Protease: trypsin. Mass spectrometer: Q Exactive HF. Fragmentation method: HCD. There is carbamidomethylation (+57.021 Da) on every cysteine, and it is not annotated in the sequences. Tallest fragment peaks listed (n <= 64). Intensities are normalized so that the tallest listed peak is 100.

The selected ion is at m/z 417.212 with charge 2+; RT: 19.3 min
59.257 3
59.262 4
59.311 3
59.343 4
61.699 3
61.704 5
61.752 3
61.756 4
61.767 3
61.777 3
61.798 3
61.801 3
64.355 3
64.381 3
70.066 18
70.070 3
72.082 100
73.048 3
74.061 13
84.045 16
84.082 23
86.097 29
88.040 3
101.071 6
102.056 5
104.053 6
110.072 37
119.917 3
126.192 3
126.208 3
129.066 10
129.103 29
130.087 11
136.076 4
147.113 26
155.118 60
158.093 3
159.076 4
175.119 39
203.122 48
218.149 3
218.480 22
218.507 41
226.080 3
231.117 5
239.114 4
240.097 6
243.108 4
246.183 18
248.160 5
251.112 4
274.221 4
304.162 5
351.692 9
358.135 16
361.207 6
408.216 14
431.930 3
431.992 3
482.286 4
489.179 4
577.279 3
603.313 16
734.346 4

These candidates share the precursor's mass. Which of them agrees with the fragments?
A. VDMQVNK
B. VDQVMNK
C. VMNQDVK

C fits best.

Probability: 98%
Ion assignments: 72.082 [imm. V] | 203.122 [a2] | 129.103 [y1-H2O] | 147.113 [y1] | 84.082 [imm. K-NH3] | 246.183 [y2] | 84.045 [imm. Q-NH3] | 603.313 [y5] | 358.135 [int(NQD)] | 408.216 [parent-H2O 2+] | 130.087 [y1-NH3] | 361.207 [y3] | 101.071 [imm. Q] | 104.053 [imm. M] | 231.117 [b2] | 734.346 [y6] | 489.179 [int(MNQD)] | 88.040 [imm. D]